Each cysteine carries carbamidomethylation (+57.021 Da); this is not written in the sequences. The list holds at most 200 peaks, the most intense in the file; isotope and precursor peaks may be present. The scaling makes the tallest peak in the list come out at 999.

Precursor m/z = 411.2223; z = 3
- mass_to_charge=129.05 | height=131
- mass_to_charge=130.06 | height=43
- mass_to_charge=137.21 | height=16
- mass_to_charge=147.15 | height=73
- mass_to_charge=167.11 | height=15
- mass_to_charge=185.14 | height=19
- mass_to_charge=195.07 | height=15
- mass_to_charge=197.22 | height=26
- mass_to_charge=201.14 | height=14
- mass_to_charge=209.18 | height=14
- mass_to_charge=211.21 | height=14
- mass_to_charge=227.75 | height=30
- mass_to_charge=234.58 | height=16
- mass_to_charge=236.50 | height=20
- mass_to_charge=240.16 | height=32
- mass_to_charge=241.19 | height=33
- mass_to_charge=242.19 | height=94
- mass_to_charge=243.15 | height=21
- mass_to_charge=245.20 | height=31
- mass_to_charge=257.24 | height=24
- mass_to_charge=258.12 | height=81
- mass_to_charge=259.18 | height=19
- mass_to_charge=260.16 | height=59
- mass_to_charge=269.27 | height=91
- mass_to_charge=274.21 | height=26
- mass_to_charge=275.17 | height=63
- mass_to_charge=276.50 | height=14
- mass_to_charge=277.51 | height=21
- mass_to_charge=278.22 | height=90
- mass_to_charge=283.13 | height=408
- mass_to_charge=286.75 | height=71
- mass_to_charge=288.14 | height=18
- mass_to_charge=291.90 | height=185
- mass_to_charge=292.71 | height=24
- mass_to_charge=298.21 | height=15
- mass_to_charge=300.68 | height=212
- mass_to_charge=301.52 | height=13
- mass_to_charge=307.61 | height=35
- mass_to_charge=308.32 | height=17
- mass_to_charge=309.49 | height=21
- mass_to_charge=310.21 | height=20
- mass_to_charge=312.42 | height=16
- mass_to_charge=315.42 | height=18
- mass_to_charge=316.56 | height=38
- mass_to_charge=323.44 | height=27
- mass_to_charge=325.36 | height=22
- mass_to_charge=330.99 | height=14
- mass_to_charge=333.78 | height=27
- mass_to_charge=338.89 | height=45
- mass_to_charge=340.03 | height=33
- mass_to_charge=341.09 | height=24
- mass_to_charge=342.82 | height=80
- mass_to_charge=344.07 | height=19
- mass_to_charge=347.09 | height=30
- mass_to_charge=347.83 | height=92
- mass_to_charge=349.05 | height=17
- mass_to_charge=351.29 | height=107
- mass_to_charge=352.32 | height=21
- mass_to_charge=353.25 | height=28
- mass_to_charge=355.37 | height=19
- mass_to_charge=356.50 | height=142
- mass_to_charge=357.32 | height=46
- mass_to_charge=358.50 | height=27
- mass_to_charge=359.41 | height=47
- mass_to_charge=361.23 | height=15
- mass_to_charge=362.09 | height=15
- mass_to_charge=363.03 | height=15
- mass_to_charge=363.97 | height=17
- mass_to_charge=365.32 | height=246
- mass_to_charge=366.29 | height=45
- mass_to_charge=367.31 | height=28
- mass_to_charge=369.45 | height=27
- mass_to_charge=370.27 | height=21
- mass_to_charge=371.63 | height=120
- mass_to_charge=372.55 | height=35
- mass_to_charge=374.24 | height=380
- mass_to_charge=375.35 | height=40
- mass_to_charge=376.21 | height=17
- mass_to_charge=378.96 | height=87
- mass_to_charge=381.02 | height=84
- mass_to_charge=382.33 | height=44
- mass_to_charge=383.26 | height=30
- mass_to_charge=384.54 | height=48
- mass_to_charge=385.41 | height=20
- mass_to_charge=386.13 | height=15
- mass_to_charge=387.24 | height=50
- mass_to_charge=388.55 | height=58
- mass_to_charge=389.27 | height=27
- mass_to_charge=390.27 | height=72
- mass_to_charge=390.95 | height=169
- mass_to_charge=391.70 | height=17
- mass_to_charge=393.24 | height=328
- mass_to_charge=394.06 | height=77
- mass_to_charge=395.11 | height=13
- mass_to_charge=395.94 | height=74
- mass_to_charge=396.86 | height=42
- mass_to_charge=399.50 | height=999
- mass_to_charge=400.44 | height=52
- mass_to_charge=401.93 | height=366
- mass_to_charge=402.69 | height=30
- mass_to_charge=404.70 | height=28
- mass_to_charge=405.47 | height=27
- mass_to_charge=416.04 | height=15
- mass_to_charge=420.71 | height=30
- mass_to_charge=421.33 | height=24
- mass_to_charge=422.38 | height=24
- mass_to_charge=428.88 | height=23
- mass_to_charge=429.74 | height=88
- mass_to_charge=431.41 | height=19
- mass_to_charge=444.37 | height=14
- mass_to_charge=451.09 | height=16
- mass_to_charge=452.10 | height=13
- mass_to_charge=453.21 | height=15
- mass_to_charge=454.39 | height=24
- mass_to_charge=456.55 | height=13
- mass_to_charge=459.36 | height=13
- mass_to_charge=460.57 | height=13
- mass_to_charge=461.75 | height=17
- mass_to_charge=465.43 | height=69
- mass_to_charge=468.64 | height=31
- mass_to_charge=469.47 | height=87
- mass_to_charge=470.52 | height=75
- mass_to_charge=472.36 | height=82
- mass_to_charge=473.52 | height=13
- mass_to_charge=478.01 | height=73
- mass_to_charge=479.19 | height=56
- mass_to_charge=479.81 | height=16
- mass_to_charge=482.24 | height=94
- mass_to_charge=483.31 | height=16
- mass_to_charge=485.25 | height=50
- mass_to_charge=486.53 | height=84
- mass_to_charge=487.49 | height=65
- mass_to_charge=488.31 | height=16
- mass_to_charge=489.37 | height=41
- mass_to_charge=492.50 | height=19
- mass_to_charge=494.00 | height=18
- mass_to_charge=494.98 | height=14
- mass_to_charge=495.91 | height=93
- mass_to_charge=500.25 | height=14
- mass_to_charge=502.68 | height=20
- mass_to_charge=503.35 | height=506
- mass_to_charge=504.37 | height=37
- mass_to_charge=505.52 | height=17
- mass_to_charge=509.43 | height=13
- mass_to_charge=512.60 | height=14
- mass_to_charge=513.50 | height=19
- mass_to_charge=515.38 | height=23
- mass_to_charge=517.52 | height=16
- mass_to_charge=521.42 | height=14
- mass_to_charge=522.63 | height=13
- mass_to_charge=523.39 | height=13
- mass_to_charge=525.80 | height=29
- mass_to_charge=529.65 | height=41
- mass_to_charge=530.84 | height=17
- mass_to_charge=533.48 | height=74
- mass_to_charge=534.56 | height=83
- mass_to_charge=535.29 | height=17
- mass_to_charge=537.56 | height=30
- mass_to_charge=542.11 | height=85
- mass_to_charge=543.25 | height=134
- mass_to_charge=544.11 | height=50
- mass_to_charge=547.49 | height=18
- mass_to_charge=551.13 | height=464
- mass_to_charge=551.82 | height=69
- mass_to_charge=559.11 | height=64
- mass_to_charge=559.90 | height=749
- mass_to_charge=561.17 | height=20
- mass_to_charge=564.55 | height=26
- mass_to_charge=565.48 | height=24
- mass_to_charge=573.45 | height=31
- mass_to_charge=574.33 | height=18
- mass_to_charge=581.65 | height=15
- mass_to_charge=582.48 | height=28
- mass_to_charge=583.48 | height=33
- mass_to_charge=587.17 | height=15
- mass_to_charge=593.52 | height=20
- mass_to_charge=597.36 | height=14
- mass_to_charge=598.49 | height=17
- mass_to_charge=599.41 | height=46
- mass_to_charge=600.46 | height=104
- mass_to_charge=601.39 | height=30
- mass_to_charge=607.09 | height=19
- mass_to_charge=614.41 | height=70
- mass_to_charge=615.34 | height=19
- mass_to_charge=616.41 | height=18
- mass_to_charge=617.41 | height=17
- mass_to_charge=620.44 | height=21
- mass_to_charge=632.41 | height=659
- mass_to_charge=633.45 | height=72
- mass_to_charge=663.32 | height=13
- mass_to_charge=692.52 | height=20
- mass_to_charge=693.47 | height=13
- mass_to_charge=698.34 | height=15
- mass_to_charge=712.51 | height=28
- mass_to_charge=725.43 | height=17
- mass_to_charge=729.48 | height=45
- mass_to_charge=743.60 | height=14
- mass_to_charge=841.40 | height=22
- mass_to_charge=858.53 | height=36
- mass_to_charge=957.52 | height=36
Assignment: LKETQEEVQK (99%)
Chemical formula: C52H90N14O20
Intensity explained: 34%
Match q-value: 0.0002
From protein: ATP synthase subunit b (atpF, A6QIV1)
Precursor neutral mass: 1230.645 Da
Residues the ladder does not order: E3-T4
Explained peaks:
y9++: 559.90
y5: 632.41
y4: 503.35
y3: 374.24
b6++: 365.32
b5++: 300.68
b5-H2O++: 291.90
b9++: 543.25
b5: 600.46
b2: 242.19
y8++: 495.91
b7++: 429.74
y6++: 381.02
b9-H2O++: 534.56
b4: 472.36
y2-NH3: 258.12
y1: 147.15
y5 isotope: 633.45
y2: 275.17
b6: 729.48
y3 isotope: 375.35
y4 isotope: 504.37
b8: 957.52
b7: 858.53
b5 isotope: 601.39
b4 isotope: 473.52

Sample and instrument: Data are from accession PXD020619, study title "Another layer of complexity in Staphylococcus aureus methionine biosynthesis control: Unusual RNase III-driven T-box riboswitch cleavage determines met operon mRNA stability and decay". Biological source: Staphylococcus aureus subsp. aureus str. Newman. Proteins were proteolysed with trypsin. Ions fragmented via CID. Fragment m/z values are accurate only to about 0.5.